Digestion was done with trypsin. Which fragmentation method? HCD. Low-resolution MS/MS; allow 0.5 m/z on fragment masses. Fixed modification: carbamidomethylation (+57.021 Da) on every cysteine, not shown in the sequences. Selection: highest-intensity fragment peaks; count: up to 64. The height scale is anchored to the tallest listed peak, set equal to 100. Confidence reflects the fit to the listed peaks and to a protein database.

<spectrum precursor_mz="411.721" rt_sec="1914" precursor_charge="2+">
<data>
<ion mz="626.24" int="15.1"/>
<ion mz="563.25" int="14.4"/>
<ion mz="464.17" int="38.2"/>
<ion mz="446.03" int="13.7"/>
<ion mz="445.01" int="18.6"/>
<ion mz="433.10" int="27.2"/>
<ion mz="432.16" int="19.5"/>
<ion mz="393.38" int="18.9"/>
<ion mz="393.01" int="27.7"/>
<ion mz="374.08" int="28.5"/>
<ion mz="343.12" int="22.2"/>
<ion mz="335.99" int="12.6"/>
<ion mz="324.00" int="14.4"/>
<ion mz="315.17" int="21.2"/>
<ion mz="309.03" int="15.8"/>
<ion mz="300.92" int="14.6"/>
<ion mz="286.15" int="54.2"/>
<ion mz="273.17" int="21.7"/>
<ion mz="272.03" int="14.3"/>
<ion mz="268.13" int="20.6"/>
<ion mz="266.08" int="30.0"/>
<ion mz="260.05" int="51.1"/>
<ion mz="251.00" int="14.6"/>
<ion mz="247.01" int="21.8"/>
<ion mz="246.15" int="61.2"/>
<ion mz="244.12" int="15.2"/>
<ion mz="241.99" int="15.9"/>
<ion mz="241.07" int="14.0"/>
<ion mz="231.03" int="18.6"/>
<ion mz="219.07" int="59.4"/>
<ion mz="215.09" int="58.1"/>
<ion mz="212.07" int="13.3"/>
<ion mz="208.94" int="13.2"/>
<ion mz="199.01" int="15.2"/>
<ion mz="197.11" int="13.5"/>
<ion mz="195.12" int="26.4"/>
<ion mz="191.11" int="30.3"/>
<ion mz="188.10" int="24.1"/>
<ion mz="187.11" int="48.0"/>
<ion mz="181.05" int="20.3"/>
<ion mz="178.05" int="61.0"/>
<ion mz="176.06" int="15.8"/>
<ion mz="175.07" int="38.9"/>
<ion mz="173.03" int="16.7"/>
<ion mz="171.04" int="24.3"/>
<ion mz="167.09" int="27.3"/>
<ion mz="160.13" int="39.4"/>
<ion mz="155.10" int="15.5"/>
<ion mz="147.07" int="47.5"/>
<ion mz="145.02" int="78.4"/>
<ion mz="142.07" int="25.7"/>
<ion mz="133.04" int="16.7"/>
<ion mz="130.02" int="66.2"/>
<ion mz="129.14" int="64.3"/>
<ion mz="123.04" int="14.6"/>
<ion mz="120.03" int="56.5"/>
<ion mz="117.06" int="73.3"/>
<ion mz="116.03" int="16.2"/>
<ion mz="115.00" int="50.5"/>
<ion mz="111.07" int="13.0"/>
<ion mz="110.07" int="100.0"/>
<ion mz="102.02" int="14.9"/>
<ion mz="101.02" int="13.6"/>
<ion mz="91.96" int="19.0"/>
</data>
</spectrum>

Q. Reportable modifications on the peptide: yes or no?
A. No modification to report.

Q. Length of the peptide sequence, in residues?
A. 8 residues.

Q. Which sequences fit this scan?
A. SGDVAFVK
Confidence: confident, 99%

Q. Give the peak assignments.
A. 117.06 = a_2, 120.03 = imm F, 129.14 = y_1-H2O, 145.02 = b_2, 147.07 = y_1, 241.99 = b_3-H2O, 246.15 = y_2, 260.05 = b_3, 464.17 = y_4, 563.25 = y_5

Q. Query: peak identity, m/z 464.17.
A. The signal at m/z 464.17 corresponds to y_4, namely the last 4 residues (AFVK), charge 1+.

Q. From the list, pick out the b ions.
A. b2 and b3.